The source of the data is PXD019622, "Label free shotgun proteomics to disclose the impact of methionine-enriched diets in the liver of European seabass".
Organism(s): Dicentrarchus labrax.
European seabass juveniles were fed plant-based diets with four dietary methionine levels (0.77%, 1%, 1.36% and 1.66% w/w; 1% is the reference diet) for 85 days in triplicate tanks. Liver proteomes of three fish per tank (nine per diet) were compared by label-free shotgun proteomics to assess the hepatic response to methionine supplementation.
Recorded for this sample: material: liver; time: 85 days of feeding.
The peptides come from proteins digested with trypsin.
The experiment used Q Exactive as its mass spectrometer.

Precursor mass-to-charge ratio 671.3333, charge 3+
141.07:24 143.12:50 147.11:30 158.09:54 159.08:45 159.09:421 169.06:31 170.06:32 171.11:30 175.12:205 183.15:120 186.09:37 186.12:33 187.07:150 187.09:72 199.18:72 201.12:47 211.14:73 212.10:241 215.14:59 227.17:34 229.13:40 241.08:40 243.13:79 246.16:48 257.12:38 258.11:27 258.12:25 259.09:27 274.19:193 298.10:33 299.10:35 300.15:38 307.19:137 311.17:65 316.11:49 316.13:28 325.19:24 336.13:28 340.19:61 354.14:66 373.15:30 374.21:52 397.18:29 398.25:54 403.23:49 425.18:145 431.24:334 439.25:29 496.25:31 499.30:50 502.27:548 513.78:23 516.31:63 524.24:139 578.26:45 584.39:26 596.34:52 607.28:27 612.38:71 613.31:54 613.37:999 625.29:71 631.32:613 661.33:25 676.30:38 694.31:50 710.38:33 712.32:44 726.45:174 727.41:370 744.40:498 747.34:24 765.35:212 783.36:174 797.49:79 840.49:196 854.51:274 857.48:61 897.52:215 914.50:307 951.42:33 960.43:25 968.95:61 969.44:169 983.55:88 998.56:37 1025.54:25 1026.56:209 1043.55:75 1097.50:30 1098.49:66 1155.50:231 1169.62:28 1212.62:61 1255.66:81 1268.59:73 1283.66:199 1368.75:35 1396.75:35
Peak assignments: 141.07: internal SA-18, 143.12: internal AV-28, 158.09: y_1-17, 159.08: internal SA, 159.09: imm. W, 169.06: internal EG-18, 171.11: internal AV, 175.12: y_1, 186.09: internal GQ, 187.07: internal EG, 199.18: internal LL-28, 201.12: internal VT, 215.14: internal LE-28, 227.17: internal LL, 229.13: y_2-17, 243.13: internal LE, 246.16: y_2, 257.12: internal AGQ, 258.11: internal EAG, 258.12: internal AW, 300.15: internal EGL, 316.13: internal WE, 336.13: b_3-18, 354.14: b_3, 374.21: y_3, 397.18: a_4, 425.18: b_4, 431.24: y_4, 496.25: a_5, 502.27: y_5, 524.24: b_5, 578.26: b_11^2, 613.31: y_6-18, 625.29: b_6, 631.32: y_6, 694.31: b_7-18, 712.32: b_7, 744.40: y_7, 765.35: b_8-18, 783.36: b_8, 857.48: y_8, 914.50: y_9, 951.42: b_9-18, 969.44: b_9, 1025.54: y_10-18, 1043.55: y_10, 1098.49: b_10, 1155.50: b_11, 1268.59: b_12
First choice: SEHAVTSAWEGLLEAGQAR (99%)
Molecular formula: C86H134N26O30; Monoisotopic mass: 2010.9759 Da; Backbone bonds with an ion: 16 of 18; Taxon: Dicentrarchus labrax; Order taken from the database: S1-H3